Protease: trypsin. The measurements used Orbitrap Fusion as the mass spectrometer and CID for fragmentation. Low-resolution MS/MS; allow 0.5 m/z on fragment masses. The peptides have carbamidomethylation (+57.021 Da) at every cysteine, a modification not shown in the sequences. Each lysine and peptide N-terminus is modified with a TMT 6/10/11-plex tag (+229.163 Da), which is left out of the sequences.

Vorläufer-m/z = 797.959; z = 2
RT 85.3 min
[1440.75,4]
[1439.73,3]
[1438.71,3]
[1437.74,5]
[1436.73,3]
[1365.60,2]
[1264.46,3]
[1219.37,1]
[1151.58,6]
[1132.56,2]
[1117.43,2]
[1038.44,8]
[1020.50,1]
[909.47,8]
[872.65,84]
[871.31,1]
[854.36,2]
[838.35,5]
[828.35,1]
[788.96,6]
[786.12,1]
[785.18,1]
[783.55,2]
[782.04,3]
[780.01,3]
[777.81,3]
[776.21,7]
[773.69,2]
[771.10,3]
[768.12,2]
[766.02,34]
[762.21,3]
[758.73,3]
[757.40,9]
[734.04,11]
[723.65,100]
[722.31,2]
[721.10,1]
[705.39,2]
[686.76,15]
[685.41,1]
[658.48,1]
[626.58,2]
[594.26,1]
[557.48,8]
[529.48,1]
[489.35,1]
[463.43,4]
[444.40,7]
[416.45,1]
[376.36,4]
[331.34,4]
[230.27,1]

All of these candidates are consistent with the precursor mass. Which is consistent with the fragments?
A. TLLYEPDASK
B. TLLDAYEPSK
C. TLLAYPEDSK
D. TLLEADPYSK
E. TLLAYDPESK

Choice D, TLLEADPYSK.

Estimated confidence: 99%
Fragment assignments:
* 331.34 = b1
* 376.36 = y1
* 444.40 = b2
* 463.43 = y2
* 557.48 = b3
* 686.76 = b4
* 723.65 = y4
* 757.40 = b5
* 788.96 = parent-H2O^2
* 838.35 = y5
* 872.65 = b6
* 909.47 = y6
* 1038.44 = y7
* 1132.56 = b8
* 1151.58 = y8